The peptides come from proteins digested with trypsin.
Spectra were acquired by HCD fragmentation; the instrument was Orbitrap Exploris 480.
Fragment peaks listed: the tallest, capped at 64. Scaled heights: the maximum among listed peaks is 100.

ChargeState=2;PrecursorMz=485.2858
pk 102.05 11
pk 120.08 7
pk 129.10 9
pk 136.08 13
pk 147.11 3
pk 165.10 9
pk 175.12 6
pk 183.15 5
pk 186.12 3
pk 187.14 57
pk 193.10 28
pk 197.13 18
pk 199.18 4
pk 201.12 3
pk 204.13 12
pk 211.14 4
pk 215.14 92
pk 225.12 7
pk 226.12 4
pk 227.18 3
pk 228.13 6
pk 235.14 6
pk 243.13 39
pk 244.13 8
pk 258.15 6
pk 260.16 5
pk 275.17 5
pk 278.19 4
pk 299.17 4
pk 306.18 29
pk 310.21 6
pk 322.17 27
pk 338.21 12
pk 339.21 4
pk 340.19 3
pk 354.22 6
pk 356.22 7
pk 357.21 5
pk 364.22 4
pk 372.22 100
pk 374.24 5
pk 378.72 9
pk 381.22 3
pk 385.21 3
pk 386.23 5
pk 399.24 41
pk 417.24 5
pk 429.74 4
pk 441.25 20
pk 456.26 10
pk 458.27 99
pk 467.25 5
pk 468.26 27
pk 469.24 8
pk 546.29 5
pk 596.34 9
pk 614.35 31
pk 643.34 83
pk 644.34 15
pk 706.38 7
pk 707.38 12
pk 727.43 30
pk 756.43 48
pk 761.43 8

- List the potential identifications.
  ELLEIPAGK, near certain, 99%

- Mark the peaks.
  147.11 (y1 +K) | 204.13 (y2 +G) | 275.17 (y3 +A) | 372.22 (y4 +P) | 614.35 (y6 +EI) | 727.43 (y7 +L) | 364.22 (y7^2) | 243.13 (b2 +EL) | 356.22 (b3 +L) | 129.10 (y1-H2O) | 186.12 (y2-H2O) | 258.15 (y3-NH3) | 354.22 (y4-H2O) | 596.34 (y6-H2O) | 225.12 (b2-H2O) | 338.21 (b3-H2O) | 467.25 (b4-H2O) | 102.05 (a1) | 215.14 (a2) | 226.12 (internal PAG) | 322.17 (internal EIP-H2O) | 340.19 (internal EIP)

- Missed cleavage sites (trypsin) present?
  There are none.

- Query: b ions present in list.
  b2 and b3.

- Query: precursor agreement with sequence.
  Theory gives m/z 485.2844; the error is then +2.9 ppm.

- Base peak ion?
  What appears at m/z 372.22 is y4, namely the last 4 residues (PAGK), charge 1+.